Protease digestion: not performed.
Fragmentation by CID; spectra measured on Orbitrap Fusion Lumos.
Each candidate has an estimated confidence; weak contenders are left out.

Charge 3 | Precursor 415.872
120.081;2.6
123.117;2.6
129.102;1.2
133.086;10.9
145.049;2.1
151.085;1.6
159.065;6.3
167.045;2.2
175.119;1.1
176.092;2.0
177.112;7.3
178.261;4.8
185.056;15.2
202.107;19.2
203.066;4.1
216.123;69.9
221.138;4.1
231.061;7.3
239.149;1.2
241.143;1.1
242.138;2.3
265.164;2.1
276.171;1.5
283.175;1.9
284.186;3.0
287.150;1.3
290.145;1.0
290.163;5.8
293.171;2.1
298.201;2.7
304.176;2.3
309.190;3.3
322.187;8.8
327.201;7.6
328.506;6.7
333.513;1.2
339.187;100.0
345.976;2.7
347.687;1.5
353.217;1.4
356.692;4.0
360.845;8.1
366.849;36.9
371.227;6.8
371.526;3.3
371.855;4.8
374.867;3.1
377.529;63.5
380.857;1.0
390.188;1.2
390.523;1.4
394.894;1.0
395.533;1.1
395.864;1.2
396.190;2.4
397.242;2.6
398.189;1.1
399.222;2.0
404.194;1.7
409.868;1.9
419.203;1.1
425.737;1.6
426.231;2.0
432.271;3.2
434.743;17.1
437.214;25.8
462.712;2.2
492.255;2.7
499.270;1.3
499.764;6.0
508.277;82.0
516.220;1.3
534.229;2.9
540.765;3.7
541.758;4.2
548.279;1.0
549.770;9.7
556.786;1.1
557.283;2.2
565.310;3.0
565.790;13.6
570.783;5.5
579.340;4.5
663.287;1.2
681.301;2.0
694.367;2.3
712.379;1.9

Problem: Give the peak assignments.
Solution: 322.187 is y2 | 437.214 is y3 | 565.310 is y4 | 712.379 is y5 | 356.692 is y5(2+) | 434.743 is y6(2+) | 290.163 is y6(3+) | 508.277 is y7(2+) | 339.187 is y7(3+) | 565.790 is y8(2+) | 377.529 is y8(3+) | 231.061 is b2 | 534.229 is b4 | 681.301 is b5 | 462.712 is b7(2+) | 540.765 is b8(2+) | 304.176 is y2-18 | 419.203 is y3-18 | 548.279 is y4-17 | 694.367 is y5-18 | 347.687 is y5-18(2+) | 425.737 is y6-18(2+) | 426.231 is y6-17(2+) | 499.270 is y7-18(2+) | 499.764 is y7-17(2+) | 556.786 is y8-18(2+) | 557.283 is y8-17(2+) | 516.220 is b4-18 | 663.287 is b5-18 | 203.066 is a2 | 409.868 is parent-18(3+) | 432.271 is internal RFK | 579.340 is internal FRFK | 120.081 is imm(F)

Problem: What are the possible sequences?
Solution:
- DDFRFKDRF | near certain